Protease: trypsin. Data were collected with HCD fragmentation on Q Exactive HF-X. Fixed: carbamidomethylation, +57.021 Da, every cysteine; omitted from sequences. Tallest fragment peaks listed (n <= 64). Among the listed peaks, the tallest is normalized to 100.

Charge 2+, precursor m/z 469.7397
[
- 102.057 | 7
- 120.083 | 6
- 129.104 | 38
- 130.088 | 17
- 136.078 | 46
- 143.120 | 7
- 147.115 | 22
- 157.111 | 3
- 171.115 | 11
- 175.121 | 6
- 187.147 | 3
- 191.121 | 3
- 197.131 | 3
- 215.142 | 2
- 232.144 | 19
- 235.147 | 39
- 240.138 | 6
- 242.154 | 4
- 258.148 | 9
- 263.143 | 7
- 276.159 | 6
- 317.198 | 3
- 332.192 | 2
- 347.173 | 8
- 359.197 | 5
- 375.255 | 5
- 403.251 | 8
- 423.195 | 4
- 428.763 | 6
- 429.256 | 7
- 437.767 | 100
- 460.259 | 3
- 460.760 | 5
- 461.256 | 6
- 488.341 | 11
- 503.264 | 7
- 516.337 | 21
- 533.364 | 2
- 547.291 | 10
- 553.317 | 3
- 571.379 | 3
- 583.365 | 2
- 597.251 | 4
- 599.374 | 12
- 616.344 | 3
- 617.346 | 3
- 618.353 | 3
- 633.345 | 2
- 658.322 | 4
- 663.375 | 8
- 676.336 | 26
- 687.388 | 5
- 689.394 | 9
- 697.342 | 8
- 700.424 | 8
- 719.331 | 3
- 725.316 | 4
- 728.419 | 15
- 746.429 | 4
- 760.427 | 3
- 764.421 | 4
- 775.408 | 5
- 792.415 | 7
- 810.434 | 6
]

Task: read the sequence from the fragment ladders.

For the precursor at m/z 469.7397 in charge state 2+, the neutral mass is 937.465 Da.

For the y series, read from the C-terminus and start from water plus a proton (19.018):
y1 175.121: +156.103 = R
y2 232.144: +57.023 = G
y3 347.173: +115.029 = maybe D
y4 460.259: +113.086 = L/I
y5 547.291: +87.032 = S
y6 676.336: +129.045 = E
y7 775.408: +99.072 = V
The whole peptide (MH+) lies 163.06 above the last y ion, matching Y

Putting the steps together: YVESL[115.029 Da]GR. This is not a full sequence. Read L as L or I.

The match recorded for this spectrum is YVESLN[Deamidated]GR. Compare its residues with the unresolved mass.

N[Deamidated] weighs 115.027, for the gap of 115.029.
The peptide's calculated mass is 937.451 Da.

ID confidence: almost certain, 99%
Peak assignments:
| m/z | ion |
|---|---|
| 175.12 | y1+ |
| 232.14 | y2+ |
| 347.17 | y3+ |
| 460.26 | y4+ |
| 547.29 | y5+ |
| 676.34 | y6+ |
| 775.41 | y7+ |
| 263.14 | b2+ |
| 157.11 | y1-H2O+ |
| 658.32 | y6-H2O+ |
| 235.15 | a2+ |
| 102.06 | Imm-E |
| 136.08 | Imm-Y |